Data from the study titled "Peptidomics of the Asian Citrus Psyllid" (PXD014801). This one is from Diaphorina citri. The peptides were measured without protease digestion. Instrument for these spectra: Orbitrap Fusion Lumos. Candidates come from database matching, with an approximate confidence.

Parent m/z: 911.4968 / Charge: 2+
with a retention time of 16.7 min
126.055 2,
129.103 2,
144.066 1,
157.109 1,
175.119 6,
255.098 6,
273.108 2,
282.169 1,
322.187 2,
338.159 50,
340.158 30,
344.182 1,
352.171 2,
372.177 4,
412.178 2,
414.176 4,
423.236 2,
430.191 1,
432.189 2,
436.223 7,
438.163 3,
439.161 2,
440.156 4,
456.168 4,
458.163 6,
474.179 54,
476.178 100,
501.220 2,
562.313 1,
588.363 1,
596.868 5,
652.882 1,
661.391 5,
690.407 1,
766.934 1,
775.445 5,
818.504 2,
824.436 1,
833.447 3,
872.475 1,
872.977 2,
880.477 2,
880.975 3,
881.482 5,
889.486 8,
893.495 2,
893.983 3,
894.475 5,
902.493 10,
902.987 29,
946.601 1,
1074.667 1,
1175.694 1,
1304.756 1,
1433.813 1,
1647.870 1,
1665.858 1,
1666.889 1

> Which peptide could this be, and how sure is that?
[Acetyl]-TEVEETQKKKRTFR - near certain

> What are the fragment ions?
b1 = 144.066, y1-18 = 157.109, y1 = 175.119, b2-18 = 255.098, b2 = 273.108, y2 = 322.187, a3 = 344.182, b3 = 372.177, y3 = 423.236, b4 = 501.220, y4-17 = 562.313, y9^2 = 596.868, y10-17^2 = 652.882, y10^2 = 661.391, y5-17 = 690.407, y12-17^2 = 766.934, y12^2 = 775.445, y6-17 = 818.504, b13^2 = 824.436, precursor-18^2 = 902.493, precursor-17^2 = 902.987, y7-17 = 946.601, y9-17 = 1175.694, y10-17 = 1304.756, b13 = 1647.870

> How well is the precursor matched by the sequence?
Theoretical m/z = 911.4945, thus error = +2.5 ppm.

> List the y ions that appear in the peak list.
y1, y2, y3, y9, y10 and y12.

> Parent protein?
40S ribosomal protein S15 (Q0PXY4), residues 2 to 15 (shared; other genes: 1).

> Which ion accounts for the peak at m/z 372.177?
m/z 372.177, ion b3, the first 3 residues (TEV), charge 1+.